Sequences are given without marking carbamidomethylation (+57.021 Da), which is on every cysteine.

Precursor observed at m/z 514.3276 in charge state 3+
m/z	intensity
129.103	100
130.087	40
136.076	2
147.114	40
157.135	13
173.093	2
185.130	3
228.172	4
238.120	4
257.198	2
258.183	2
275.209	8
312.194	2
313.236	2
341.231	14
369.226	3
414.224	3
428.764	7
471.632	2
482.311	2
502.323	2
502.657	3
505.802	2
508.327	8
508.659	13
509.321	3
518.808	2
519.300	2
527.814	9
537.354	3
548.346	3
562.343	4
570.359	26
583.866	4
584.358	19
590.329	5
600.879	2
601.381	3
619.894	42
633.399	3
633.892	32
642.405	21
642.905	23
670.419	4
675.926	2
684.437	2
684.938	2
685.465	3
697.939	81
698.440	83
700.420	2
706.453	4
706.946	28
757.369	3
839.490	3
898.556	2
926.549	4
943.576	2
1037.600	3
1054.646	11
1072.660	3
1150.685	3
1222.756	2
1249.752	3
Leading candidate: AIRPVYRPTIVKK - 99%
Mods: none; Chemical formula: C72H125N21O16; Mass error: -0.2 ppm; Share of listed intensity explained: 70%; Bond coverage: 9 of 12; Protein: 60S ribosomal protein L32 (LOC113505587, A0A7E5WVI9); Protein's organism: Trichoplusia ni; Measured neutral mass: 1539.961 Da; Order not shown by the fragments: A1-I2, P4-V5, P8-T9
Peak assignments:
ion	m/z
y1	147.114
y2	275.209
y6	685.465
y10++	600.879
b2	185.130
b3	341.231
b5	537.354
b6	700.420
b7++	428.764
b9++	527.814
b10++	584.358
b11++	633.892
b12++	697.939
y1-H2O	129.103
y1-NH3	130.087
y2-H2O	257.198
y2-NH3	258.183
y11-NH3++	670.419
b7-NH3	839.490
b9-NH3	1037.600
b9-H2O++	518.808
b9-NH3++	519.300
b10-NH3	1150.685
b11-NH3	1249.752
a2	157.135
a3	313.236
p-H2O+++	508.327
p-NH3+++	508.659
VK internal	228.172
PTI internal	312.194
immonium Y	136.076
y10++ M+1	601.381
b12++ M+1	698.440

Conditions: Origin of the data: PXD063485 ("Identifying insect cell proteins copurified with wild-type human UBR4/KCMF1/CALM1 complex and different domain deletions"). Sample source (organism): Trichoplusia ni. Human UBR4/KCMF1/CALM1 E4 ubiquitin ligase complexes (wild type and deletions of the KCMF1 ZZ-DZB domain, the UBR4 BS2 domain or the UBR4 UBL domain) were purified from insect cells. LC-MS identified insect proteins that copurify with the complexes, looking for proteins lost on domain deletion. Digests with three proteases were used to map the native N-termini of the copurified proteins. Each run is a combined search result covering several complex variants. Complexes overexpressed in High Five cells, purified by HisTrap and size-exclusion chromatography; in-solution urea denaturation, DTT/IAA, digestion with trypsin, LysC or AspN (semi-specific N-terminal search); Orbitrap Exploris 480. The sample: strain: High Five cells; material: purified recombinant human UBR4/KCMF1/CALM1 complex with copurified insect proteins; extract: HisTrap affinity and size-exclusion purification. Protease for the digest: trypsin. Tandem mass spectra were obtained on Orbitrap Exploris 480 by means of HCD fragmentation.